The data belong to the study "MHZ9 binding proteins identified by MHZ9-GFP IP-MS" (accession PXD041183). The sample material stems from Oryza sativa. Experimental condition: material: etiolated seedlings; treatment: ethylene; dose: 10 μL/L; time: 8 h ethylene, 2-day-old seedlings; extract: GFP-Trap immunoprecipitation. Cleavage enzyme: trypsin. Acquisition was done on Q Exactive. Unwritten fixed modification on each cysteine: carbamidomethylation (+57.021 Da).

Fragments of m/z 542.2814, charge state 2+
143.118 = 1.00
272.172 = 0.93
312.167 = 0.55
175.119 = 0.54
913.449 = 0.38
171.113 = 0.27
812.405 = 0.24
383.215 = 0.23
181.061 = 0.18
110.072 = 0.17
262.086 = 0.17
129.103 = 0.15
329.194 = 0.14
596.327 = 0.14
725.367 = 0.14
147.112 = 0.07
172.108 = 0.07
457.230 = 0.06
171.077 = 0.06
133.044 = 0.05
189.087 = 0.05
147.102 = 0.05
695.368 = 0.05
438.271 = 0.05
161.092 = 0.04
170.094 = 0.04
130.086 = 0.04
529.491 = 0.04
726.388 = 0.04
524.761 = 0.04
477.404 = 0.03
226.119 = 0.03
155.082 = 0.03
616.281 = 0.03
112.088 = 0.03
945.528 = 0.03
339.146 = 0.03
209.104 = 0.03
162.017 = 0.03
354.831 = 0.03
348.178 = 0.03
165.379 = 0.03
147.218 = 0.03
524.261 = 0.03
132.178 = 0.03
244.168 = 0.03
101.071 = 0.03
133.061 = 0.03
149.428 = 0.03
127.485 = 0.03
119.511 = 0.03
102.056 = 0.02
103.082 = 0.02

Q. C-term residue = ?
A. Arginine, symbol R.

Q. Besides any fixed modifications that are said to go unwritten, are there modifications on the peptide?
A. Modifications to report: none.

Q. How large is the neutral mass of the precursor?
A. From (m/z − 1.00728) × 2 we get 1082.548 Da.

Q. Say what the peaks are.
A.
175.119  y(1) +R
383.215  y(3) +AH
596.327  y(5) +NV
725.367  y(6) +E
812.405  y(7) +S
913.449  y(8) +T
457.230  y(8)(2+)
171.113  b(2) +GI
143.118  a(2)
244.168  a(3)
161.092  internal TS-28
171.077  internal TS-18
189.087  internal TS
209.104  internal AH
102.056  imm E
110.072  imm H
112.088  imm R-17

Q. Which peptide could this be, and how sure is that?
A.
1) GITSENVAHR (almost certain, 99%)

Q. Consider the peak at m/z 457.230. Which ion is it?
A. The ion observed at m/z 457.230 is y(8)(2+). It represents the last 8 residues (TSENVAHR), charge 2+.